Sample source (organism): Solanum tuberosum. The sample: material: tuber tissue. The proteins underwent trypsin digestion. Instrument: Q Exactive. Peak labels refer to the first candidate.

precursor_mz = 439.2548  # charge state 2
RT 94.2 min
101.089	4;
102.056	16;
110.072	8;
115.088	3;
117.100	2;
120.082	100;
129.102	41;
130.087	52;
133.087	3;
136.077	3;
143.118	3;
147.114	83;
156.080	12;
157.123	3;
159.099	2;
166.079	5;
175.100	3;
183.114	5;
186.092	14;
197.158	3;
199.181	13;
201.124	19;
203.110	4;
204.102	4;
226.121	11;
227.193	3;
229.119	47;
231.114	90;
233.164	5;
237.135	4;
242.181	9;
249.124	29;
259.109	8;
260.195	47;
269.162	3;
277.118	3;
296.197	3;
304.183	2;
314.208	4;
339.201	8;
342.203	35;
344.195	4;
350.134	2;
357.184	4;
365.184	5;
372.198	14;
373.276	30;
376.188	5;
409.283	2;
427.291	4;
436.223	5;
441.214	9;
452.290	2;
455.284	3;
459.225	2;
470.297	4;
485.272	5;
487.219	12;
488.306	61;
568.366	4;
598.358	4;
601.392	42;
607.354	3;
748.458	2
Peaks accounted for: 147.114 y1 +K, 260.195 y2 +I, 373.276 y3 +I, 488.306 y4 +D, 601.392 y5 +I, 748.458 y6 +F, 277.118 b2 +EF, 129.102 y1-H2O, 130.087 y1-NH3, 470.297 y4-H2O, 259.109 b2-H2O, 372.198 b3-H2O, 487.219 b4-H2O, 102.056 a1, 249.124 a2, 201.124 ID-CO internal, 229.119 ID internal, 342.203 IDI internal, 376.188 FID internal, 455.284 IDII internal, 120.082 Imm-F
Sequence: EFIDIIK
Posterior probability: 0.80
Close rivals: EFLDLIK (prob. 0.20)
I/L variants: identical fragment masses.